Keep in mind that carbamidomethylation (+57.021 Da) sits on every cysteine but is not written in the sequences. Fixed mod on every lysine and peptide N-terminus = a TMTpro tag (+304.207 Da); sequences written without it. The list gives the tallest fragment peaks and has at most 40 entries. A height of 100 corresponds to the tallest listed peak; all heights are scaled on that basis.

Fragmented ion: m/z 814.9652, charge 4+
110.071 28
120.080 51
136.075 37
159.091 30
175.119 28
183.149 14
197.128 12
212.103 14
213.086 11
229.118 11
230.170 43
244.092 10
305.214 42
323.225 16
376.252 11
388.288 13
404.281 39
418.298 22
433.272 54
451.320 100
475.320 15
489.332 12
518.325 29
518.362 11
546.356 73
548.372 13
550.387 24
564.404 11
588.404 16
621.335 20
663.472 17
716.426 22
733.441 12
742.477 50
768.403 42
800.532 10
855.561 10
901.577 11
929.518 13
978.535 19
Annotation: 451.32 [y1 +K]; 550.39 [y2 +V]; 663.47 [y3 +L]; 800.53 [y4 +H]; 901.58 [y5 +T]; 433.27 [b1 +Q]; 546.36 [b2 +I]; 742.48 [b4 +PV]; 855.56 [b5 +L]; 518.36 [a2]; 110.07 [imm H]; 305.21 [intact tag]
Possible sequences:
1. QIPVLQTNNGPSLM[Oxidation]GLSTIATHLVK | 70%
2. QIPVLQTNNGP[Oxidation]SLMGLSTIATHLVK | 20%
Precursor neutral mass: 3255.832 Da

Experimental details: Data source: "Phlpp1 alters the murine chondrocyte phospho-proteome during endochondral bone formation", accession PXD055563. Sample origin: Mus musculus. The sample: material: chondrocytes; extract: total protein (unenriched); fraction: 05. Digestion protease: trypsin. Data were collected on Orbitrap Fusion Lumos.